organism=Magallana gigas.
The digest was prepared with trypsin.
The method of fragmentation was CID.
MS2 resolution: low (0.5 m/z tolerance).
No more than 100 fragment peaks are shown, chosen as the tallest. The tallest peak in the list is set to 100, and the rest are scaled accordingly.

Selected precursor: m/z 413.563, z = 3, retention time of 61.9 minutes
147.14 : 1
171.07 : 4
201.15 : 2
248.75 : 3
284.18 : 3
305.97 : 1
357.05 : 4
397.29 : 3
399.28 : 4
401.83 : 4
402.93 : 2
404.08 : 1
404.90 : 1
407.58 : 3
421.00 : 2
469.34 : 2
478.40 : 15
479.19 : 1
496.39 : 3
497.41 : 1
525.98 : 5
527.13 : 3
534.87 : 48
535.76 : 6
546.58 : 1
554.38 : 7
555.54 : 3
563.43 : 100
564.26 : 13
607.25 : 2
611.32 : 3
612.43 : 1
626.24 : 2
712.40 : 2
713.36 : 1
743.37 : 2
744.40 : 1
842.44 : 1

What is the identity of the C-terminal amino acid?
Lysine, symbol K.

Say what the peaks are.
397.29 -> y3 +IHK, 496.39 -> y4 +V, 248.75 -> y4++, 611.32 -> y5 +D, 712.40 -> y6 +T, 534.87 -> y9++ +LDQ, 563.43 -> y10++ +G, 171.07 -> b2 +LG, 399.28 -> b4 +LD, 743.37 -> b7 +QTD, 842.44 -> b8 +V, 525.98 -> y9-H2O++, 554.38 -> y10-H2O++, 478.40 -> y8++ or b9++, 407.58 -> parent-H2O+++, 497.41 -> y4 isotope, 612.43 -> y5 isotope

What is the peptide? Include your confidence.
LGLDQTDVIHK
Estimated confidence: 99%
Next best: nothing close

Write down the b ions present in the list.
b2, b4, b7 and b8.

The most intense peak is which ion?
The peak at m/z 563.43 is the ion y10++, which here means the last 10 residues (GLDQTDVIHK), charge 2+.

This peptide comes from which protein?
Dipeptidase (CGI_10017778, K1QAA3), residues 166 to 176; the same sequence is also encoded elsewhere (other genes: 3).